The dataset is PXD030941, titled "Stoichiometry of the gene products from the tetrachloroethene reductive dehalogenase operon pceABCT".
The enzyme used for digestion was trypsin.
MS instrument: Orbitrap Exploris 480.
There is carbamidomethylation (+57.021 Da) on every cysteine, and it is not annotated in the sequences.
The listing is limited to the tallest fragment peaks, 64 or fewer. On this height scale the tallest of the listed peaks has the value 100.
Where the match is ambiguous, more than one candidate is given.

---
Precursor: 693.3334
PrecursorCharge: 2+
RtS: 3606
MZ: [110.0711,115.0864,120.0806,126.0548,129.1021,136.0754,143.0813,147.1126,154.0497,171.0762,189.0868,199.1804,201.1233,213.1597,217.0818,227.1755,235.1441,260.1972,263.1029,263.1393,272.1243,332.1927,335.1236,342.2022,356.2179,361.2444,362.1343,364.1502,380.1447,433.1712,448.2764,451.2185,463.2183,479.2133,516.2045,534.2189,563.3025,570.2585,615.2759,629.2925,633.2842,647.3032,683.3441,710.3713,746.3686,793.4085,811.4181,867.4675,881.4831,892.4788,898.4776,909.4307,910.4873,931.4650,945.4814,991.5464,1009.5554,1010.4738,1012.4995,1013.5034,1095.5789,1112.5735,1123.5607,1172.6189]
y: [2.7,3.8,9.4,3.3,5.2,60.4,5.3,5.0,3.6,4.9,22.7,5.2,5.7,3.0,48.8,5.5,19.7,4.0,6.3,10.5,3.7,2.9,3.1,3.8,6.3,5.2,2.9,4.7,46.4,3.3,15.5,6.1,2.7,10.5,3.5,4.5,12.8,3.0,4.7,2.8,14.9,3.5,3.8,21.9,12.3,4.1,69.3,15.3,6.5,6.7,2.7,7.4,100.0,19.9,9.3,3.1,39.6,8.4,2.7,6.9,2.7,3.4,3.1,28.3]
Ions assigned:
| m/z | ion |
|---|---|
| 147.1126 | y1 +K |
| 332.1927 | y3 +GQ |
| 633.2842 | y6 +GED |
| 746.3686 | y7 +I |
| 909.4307 | y8 +Y |
| 1010.4738 | y9 +T |
| 1123.5607 | y10 +L |
| 263.1029 | b2 +FD |
| 129.1021 | y1-H2O |
| 615.2759 | y6-H2O |
| 120.0806 | imm(F) |
| 136.0754 | imm(Y) |
Best match: FDLTYIGEDGQK
Posterior probability: 99%
Molecular formula: C62H92N14O22 | Precursor error: +0.9 ppm | Share of listed intensity explained: 18% | Cleavages seen: 7 of 11 | Precursor neutral mass: 1384.652 Da | Residues whose order the peaks leave open: F1-D2, G7-D9, G10-Q11